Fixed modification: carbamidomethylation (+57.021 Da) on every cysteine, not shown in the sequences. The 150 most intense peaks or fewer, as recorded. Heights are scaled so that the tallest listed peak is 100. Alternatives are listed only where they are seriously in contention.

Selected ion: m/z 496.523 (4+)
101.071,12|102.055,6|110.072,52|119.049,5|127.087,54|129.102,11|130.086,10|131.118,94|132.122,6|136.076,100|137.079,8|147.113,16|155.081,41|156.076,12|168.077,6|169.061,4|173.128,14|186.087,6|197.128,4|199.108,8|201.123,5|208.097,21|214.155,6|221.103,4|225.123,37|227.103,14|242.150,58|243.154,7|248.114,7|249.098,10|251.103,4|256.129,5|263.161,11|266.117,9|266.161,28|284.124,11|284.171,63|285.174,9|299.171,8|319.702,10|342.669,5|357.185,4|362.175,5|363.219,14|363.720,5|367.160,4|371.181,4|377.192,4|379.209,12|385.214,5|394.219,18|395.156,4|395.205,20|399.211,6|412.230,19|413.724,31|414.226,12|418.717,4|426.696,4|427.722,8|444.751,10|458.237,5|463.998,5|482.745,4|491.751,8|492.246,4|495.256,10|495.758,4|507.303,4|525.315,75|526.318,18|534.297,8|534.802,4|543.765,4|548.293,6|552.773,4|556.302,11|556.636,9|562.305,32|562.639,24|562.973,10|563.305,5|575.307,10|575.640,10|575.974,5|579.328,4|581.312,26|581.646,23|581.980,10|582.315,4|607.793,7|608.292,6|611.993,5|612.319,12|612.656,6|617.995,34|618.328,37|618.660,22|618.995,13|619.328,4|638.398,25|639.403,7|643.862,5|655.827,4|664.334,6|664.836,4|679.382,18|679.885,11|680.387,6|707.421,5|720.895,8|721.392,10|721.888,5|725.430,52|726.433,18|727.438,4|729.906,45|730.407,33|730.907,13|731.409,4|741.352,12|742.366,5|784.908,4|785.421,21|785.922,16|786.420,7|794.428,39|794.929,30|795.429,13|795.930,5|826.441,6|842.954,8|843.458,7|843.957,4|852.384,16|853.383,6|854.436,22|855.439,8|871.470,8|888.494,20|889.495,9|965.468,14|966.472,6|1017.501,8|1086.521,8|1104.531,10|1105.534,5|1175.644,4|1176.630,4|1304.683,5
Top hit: LQGPETARELYSILQHK
Match probability: 0.99
Modifications: none | Calculated monoisotopic mass: 1982.0585 Da | Share of listed intensity explained: 69% | Bond coverage: 14 of 16 | Protein match: Glycerol-3-phosphate dehydrogenase [NAD(+)], cytoplasmic (GPD1, P21695) | Observed mass: 1982.063 Da
Matched peaks: [(147.113, "y1 +K"), (284.171, "y2 +H"), (412.230, "y3 +Q"), (525.315, "y4 +L"), (263.161, "y4^2+"), (638.398, "y5 +I"), (319.702, "y5^2+"), (725.430, "y6 +S"), (363.219, "y6^2+"), (888.494, "y7 +Y"), (444.751, "y7^2+"), (643.862, "y10^2+ +REL"), (679.382, "y11^2+ +A"), (729.906, "y12^2+ +T"), (794.428, "y13^2+ +E"), (842.954, "y14^2+ +P"), (562.305, "y14^3+"), (871.470, "y15^2+ +G"), (581.312, "y15^3+"), (242.150, "b2 +LQ"), (299.171, "b3 +G"), (491.751, "b9^2+"), (548.293, "b10^2+ +L"), (129.102, "y1-H2O"), (130.086, "y1-NH3"), (266.161, "y2-H2O"), (394.219, "y3-H2O"), (395.205, "y3-NH3"), (507.303, "y4-H2O"), (707.421, "y6-H2O"), (720.895, "y12-H2O^2+"), (721.392, "y12-NH3^2+"), (785.421, "y13-H2O^2+"), (225.123, "b2-NH3"), (418.717, "b8-NH3^2+"), (965.468, "b9-NH3"), (482.745, "b9-H2O^2+"), (664.334, "b12-H2O^2+"), (214.155, "a2"), (127.087, "int. GP-CO"), (155.081, "int. GP"), (173.128, "int. SI-CO"), (186.087, "int. QG"), (199.108, "int. PE-CO"), (201.123, "int. SI"), (227.103, "int. PE"), (251.103, "int. YS"), (284.124, "int. GPE"), (357.185, "int. ARE"), (379.209, "int. LQH"), (458.237, "int. ETAR"), (101.071, "imm Q"), (102.055, "imm E"), (110.072, "imm H"), (136.076, "imm Y"), (137.079, "imm Y isotope"), (243.154, "b2 isotope"), (285.174, "y2 isotope"), (363.720, "y6^2+ isotope"), (526.318, "y4 isotope"), (562.639, "y14^3+ isotope"), (562.973, "y14^3+ 2nd isotope"), (563.305, "y14^3+ 3rd isotope"), (581.646, "y15^3+ isotope"), (581.980, "y15^3+ 2nd isotope"), (582.315, "y15^3+ 3rd isotope"), (639.403, "y5 isotope"), (664.836, "b12-H2O^2+ isotope"), (679.885, "y11^2+ isotope"), (680.387, "y11^2+ 2nd isotope"), (721.888, "y12-NH3^2+ isotope"), (726.433, "y6 isotope"), (727.438, "y6 2nd isotope"), (730.407, "y12^2+ isotope"), (730.907, "y12^2+ 2nd isotope"), (731.409, "y12^2+ 3rd isotope"), (785.922, "y13-H2O^2+ isotope"), (786.420, "y13-H2O^2+ 2nd isotope"), (794.929, "y13^2+ isotope"), (795.429, "y13^2+ 2nd isotope"), (795.930, "y13^2+ 3rd isotope"), (843.458, "y14^2+ isotope"), (843.957, "y14^2+ 2nd isotope"), (889.495, "y7 isotope"), (966.472, "b9-NH3 isotope")]

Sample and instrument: The sample was sourced from Homo sapiens. Sample conditions: method: Q Exactive, LC-MS/MS. The protein sample was treated with trypsin for digestion. Peptides were fragmented with HCD.